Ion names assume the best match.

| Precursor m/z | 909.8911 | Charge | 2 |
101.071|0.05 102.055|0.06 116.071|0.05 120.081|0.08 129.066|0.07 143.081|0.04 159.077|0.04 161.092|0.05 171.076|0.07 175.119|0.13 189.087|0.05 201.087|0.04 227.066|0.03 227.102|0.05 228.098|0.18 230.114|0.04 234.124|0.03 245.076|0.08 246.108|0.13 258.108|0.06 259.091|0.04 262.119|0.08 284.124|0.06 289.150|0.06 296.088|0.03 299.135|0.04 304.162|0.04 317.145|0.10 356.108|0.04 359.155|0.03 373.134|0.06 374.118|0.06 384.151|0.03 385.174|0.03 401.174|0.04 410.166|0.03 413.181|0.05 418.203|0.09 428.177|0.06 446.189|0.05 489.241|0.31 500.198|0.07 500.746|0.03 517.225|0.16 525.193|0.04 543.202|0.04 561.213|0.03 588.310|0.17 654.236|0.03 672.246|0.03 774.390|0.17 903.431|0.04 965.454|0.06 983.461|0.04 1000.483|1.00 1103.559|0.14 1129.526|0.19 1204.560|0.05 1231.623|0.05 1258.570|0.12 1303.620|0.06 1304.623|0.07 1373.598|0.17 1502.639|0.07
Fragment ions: 1000.483 = y8 | 489.241 = y4 | 1129.526 = y9 | 228.098 = b3-H2O | 1373.598 = y11 | 588.310 = y5 | 774.390 = y6 | 246.108 = b3 | 175.119 = y1 | 1258.570 = y10 | 317.145 = b4 | 418.203 = y3 | 245.076 = internal-ED | 129.066 = internal-GA | 171.076 = b2-H2O | 1502.639 = y12 | 289.150 = a4 | 374.118 = internal-EDE | 258.108 = internal-GAE | 428.177 = b5-H2O | 102.055 = E immonium | 373.134 = internal-GAED | 161.092 = a2 | 189.087 = b2 | 227.102 = internal-EP | 446.189 = b5 | 101.071 = internal-GA-CO | 413.181 = internal-PEW | 299.135 = b4-H2O | 983.461 = y8-NH3 | 543.202 = b6-H2O | 903.431 = y7 | 201.087 = internal-AE | 304.162 = y2 | 356.108 = internal-EDE-H2O | 230.114 = internal-TGA | 401.174 = y3-NH3 | 159.077 = internal-TG | 259.091 = internal-EE | 500.746 = y8^2 | 227.066 = internal-ED-H2O | 359.155 = internal-TGAE | 561.213 = b6 | 672.246 = b7-H2O
Leading candidate: STGAEDEEPEWVANER (confidence 99%)
Molecular formula: C75H111N21O32; Precursor mass error: -1.5 ppm; Explained intensity: 78%; Cleavages seen: 14 of 15; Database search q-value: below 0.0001; Protein: Reticulocalbin-3 (scf, Q9W0H8); Location: 233-248; Taxon: Drosophila melanogaster; Observed mass: 1817.768 Da; Residues whose order the peaks leave open: S1-T2

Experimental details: Taxonomy: Drosophila melanogaster. Protein cleavage by trypsin. Mass spectrometer Q Exactive, fragmentation HCD.